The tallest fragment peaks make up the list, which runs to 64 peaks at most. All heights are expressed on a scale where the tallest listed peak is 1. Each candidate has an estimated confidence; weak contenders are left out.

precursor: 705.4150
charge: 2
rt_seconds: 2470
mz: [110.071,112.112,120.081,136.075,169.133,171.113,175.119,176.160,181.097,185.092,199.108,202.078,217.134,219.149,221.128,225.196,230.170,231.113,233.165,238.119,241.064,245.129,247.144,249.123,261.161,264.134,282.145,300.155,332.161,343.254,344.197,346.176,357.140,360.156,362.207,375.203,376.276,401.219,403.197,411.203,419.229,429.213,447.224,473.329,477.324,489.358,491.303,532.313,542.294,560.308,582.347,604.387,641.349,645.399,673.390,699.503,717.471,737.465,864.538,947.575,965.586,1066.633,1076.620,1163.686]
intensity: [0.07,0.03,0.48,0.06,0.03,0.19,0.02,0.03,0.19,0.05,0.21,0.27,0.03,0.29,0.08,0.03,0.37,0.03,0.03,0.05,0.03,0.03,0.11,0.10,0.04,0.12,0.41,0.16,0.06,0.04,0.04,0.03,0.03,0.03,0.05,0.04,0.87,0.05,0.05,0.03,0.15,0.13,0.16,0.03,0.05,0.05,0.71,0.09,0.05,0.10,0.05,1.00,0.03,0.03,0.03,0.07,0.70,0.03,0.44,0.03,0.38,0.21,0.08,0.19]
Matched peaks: F immonium at 120.081; int(PT-CO) at 171.113; int(PT-H2O) at 181.097; int(PT) at 199.108; int(FP-CO) at 217.134; a(2) at 219.149; int(TF-CO) at 221.128; intact tag at 230.170; int(TF-H2O) at 231.113; int(FL-CO) at 233.165; int(FP) at 245.129; b(2) at 247.144; int(TF) at 249.123; int(FL) at 261.161; int(PTT-H2O) at 282.145; int(PTT) at 300.155; b(3) at 344.197; int(FPT) at 346.176; int(TFL) at 362.207; y(1) at 376.276; int(FPTT) at 447.224; y(2) at 491.303; int(PTTFL) at 560.308; y(8)++ at 582.347; y(3) at 604.387; int(PTTFLL) at 673.390; y(4) at 717.471; y(5) at 864.538; y(6)-H2O at 947.575; y(6) at 965.586; y(7) at 1066.633; y(8) at 1163.686
Ranked matches:
1) VFPTTFLLDK(tmt): 99%
Modified residues: a TMT 6/10/11-plex tag on K10
Formula: C66[13C]4H109N12[15N]O17
Calculated mass: 1408.8169 Da
Precursor mass error: -1.0 ppm
Bonds covered: 8 of 9
Neutral mass: 1408.815 Da
Order not shown by the fragments: V1-F2

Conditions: Sample species: Chryseobacterium sp. P567. Sample conditions: strain: WX1; material: cells; time: 24 h; medium: doxycycline degradation medium. Digestion was done with trypsin. Instrument and fragmentation method: Orbitrap Exploris 480, HCD.